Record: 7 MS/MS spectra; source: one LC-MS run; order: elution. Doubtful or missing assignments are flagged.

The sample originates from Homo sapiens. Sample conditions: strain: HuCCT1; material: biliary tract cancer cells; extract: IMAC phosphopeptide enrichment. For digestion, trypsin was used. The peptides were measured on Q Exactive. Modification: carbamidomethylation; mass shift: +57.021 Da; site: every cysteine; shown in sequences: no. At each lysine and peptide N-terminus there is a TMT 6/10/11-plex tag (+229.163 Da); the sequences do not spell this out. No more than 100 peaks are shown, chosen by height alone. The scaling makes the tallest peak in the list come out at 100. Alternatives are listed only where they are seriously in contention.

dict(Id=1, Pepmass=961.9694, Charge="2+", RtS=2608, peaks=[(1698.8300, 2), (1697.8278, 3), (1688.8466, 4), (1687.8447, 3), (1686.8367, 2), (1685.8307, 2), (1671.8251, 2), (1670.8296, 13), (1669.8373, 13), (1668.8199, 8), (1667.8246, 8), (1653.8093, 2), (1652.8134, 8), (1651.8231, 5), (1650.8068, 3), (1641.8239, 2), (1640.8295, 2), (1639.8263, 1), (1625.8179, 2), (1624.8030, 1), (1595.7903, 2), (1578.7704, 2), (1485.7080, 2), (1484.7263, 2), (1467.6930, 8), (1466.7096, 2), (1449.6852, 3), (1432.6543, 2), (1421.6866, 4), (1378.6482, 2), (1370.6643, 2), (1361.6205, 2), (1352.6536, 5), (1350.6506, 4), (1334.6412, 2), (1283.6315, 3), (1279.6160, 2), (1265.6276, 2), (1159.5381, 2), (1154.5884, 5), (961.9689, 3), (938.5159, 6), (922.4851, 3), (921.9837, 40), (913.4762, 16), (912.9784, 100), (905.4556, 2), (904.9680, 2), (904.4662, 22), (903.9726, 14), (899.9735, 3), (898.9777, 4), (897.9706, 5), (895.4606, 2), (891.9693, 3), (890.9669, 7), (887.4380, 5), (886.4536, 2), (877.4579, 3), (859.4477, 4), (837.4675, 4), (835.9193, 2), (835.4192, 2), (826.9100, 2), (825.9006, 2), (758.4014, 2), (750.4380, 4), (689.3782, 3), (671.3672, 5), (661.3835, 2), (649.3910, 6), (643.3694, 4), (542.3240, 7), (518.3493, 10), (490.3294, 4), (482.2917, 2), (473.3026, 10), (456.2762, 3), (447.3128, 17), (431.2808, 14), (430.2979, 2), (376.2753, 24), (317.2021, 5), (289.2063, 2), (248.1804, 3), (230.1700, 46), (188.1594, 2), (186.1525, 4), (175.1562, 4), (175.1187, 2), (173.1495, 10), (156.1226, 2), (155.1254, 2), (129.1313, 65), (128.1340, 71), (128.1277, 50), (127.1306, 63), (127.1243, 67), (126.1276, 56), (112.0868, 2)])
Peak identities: 112.0868: R-NH3 immonium, 126.1276: tag reporter, 127.1243: tag reporter, 127.1306: tag reporter, 128.1277: tag reporter, 128.1340: tag reporter, 129.1313: tag reporter, 230.1700: tag ion, 289.2063: a1, 317.2021: b1, 376.2753: y1, 447.3128: y2, 456.2762: b2-NH3, 473.3026: b2, 518.3493: y3, 542.3240: b3-H3PO4, 649.3910: y4, 671.3672: b4-H3PO4, 750.4380: y5, 758.4014: b5-H3PO4, 837.4675: y6, 887.4380: b6-H3PO4, 912.9784: precursor-H3PO4(2+), 913.4762: precursor-H3PO4(2+) iso1, 938.5159: y7, 961.9689: precursor(2+), 1154.5884: y9, 1265.6276: y10-H2O, 1283.6315: y10, 1352.6536: y11-H3PO4, 1378.6482: b11-H3PO4, 1449.6852: b12-H3PO4
Putative peptide: SRS[Phospho]ESETSTMAAK, probable / SRSES[Phospho]ETSTMAAK, outside chance
PTMs: phosphorylation on S3 | Calculated mass: 1921.9222 Da | Error: +1.1 ppm

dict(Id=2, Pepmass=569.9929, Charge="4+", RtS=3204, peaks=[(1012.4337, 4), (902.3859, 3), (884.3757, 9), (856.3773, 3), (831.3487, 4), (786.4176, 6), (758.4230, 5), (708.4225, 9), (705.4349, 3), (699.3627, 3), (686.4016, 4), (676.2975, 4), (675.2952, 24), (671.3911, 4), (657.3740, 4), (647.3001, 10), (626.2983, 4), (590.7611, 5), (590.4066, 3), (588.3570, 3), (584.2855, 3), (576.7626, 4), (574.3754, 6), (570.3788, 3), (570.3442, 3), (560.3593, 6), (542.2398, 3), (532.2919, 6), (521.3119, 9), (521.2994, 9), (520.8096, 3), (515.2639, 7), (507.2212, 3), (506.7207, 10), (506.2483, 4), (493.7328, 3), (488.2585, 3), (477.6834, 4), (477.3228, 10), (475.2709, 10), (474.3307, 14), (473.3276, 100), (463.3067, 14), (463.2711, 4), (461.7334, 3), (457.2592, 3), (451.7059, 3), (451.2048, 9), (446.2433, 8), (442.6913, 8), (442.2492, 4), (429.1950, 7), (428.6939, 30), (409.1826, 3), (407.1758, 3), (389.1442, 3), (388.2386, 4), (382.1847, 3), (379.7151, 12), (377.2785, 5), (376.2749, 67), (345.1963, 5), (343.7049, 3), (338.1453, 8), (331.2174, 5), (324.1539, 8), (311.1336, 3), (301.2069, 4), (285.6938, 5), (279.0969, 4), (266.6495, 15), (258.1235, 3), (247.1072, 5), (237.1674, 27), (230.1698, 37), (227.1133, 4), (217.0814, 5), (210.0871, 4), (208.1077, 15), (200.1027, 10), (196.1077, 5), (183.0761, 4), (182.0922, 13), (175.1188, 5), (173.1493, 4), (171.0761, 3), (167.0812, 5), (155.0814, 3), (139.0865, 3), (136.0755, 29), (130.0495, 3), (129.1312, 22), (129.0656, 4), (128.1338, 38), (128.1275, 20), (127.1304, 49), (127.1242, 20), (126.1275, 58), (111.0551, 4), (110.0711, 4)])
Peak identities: 126.1275: tag reporter, 127.1242: tag reporter, 127.1304: tag reporter, 128.1275: tag reporter, 128.1338: tag reporter, 129.1312: tag reporter, 136.0755: Y immonium, 230.1698: tag ion, 237.1674: y2(2+), 331.2174: b1, 376.2749: y1, 377.2785: y1 iso1, 446.2433: b2, 473.3276: y2, 474.3307: y2 iso1, 515.2639: b3-H3PO4, 574.3754: y3, 671.3911: y4-H2O, 675.2952: b4-H3PO4, 676.2975: b4-H3PO4 iso1
Putative peptide: TDS[Phospho]CSS[Phospho]AQAQYDTPK, uncertain / TDS[Phospho]CS[Phospho]SAQAQYDTPK, outside chance / TDS[Phospho]CSSAQAQYDT[Phospho]PK, outside chance / TDSCS[Phospho]S[Phospho]AQAQYDTPK, outside chance

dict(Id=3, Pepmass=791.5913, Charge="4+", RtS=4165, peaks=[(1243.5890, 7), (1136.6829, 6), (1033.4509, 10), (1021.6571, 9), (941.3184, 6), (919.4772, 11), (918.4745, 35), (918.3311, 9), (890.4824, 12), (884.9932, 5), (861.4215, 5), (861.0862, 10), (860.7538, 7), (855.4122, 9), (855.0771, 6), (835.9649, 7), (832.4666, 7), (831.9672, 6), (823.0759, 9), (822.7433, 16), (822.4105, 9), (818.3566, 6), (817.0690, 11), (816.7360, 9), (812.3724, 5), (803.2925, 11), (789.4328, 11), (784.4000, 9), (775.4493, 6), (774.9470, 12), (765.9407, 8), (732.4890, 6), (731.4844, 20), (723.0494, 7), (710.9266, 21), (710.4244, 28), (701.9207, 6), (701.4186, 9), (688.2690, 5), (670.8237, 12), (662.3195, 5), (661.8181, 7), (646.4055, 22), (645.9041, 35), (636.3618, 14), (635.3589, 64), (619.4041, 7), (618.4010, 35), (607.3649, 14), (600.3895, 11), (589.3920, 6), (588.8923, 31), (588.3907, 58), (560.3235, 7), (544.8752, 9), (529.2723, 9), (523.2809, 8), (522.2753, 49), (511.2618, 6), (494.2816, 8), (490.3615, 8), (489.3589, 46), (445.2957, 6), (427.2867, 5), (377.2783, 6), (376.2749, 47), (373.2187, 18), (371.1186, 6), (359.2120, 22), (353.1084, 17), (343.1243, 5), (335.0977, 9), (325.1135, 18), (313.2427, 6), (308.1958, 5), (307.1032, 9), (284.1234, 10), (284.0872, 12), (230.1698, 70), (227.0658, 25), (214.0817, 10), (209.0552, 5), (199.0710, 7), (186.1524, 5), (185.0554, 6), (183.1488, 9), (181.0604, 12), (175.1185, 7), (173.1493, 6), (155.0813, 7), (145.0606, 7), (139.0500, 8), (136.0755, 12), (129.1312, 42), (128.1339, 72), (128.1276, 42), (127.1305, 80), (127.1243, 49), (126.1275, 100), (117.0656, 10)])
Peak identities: none
Putative peptide: no confident match

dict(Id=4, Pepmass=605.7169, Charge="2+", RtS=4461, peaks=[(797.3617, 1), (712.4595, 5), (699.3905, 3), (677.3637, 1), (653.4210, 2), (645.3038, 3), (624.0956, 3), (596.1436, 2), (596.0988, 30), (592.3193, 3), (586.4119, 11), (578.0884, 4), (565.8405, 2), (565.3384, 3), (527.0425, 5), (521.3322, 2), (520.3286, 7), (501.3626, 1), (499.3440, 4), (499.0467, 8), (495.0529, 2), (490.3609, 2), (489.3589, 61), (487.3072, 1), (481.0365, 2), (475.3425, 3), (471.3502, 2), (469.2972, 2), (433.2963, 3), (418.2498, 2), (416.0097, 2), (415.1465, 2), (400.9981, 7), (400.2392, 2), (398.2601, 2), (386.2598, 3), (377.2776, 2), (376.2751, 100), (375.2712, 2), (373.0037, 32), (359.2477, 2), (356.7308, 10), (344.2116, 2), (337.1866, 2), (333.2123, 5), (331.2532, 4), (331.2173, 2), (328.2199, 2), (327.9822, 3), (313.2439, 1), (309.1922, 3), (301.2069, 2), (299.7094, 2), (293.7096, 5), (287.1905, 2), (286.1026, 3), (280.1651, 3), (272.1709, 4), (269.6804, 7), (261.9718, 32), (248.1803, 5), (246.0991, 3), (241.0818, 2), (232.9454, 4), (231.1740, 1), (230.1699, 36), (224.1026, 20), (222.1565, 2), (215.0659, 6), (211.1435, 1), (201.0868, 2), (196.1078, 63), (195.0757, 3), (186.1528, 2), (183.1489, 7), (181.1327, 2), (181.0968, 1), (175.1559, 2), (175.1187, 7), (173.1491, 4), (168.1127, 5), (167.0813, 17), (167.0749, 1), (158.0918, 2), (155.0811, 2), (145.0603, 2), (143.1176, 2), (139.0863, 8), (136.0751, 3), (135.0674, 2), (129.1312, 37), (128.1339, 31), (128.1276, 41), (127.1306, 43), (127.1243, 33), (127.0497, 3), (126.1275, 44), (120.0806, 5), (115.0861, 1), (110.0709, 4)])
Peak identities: none
Putative peptide: no peptide assigned

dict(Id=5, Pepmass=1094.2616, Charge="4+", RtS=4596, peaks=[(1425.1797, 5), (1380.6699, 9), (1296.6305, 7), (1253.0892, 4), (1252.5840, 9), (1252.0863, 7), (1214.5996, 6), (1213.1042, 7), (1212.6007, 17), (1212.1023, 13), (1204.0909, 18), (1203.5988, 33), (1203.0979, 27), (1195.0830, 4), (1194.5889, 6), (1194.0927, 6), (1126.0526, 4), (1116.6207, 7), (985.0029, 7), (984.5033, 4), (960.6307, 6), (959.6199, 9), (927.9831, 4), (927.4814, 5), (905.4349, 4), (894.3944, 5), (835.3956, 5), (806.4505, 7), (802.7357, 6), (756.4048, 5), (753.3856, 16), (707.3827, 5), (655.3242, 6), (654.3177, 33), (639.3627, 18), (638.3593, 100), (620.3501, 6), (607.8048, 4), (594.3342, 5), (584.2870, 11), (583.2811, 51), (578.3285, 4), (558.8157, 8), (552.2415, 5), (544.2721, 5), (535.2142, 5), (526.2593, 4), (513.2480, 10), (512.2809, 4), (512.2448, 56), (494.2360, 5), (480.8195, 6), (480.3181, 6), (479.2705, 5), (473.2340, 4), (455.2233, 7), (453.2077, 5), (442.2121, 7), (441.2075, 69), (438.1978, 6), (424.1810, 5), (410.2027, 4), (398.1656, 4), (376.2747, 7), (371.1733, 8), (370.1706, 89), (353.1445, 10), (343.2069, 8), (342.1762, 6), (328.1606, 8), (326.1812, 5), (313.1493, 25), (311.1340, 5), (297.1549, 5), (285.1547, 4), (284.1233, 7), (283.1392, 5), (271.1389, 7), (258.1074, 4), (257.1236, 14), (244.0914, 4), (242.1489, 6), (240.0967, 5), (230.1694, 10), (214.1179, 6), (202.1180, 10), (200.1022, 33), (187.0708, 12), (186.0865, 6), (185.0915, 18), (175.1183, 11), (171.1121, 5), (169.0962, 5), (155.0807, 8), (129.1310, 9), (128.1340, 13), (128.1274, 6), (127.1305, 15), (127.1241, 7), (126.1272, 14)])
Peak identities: none
Putative peptide: not identified

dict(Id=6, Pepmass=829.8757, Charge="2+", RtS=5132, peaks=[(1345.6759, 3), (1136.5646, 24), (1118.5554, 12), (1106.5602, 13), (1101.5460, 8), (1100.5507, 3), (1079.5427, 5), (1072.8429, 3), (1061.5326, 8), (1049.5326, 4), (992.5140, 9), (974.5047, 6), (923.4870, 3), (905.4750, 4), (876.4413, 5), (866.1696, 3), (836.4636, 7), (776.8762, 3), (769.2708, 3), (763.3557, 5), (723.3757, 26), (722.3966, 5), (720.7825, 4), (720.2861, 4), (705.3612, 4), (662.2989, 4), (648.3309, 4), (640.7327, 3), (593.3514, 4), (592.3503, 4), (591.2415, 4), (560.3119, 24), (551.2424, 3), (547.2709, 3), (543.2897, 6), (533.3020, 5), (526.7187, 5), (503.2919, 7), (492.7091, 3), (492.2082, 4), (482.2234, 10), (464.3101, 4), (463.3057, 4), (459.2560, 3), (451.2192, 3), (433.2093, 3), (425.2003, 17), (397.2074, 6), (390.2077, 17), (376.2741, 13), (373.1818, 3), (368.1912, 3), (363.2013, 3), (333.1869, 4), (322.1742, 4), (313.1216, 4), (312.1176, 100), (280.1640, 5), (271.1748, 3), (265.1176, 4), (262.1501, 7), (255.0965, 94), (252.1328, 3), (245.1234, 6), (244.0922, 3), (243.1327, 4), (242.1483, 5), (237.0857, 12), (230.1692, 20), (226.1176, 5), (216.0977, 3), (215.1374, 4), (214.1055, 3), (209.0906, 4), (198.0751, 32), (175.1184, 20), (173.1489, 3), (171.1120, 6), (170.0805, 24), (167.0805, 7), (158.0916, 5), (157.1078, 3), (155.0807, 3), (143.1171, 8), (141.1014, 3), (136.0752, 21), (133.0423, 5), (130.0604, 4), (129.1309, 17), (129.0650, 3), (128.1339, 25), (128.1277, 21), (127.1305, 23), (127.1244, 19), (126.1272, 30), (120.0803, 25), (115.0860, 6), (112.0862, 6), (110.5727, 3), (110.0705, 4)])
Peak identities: none
Putative peptide: unidentified

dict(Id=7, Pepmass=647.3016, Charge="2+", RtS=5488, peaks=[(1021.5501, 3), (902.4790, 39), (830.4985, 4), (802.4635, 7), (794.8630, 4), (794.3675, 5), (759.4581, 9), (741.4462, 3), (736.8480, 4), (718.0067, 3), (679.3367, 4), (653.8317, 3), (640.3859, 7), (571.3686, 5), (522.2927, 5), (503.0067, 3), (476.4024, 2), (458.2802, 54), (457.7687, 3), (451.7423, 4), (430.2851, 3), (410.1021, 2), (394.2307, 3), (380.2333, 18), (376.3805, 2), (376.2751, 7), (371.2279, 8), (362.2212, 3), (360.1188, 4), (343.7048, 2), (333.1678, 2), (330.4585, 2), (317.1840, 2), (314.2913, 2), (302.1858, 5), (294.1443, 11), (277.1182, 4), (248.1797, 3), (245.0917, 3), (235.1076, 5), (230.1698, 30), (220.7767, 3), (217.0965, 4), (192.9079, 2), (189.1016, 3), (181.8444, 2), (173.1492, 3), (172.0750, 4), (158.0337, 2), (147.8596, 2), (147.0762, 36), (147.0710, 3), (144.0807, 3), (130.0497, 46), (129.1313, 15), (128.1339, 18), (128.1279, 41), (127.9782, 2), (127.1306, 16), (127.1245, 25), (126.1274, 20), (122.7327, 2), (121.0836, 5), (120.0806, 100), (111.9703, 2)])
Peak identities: none
Putative peptide: unknown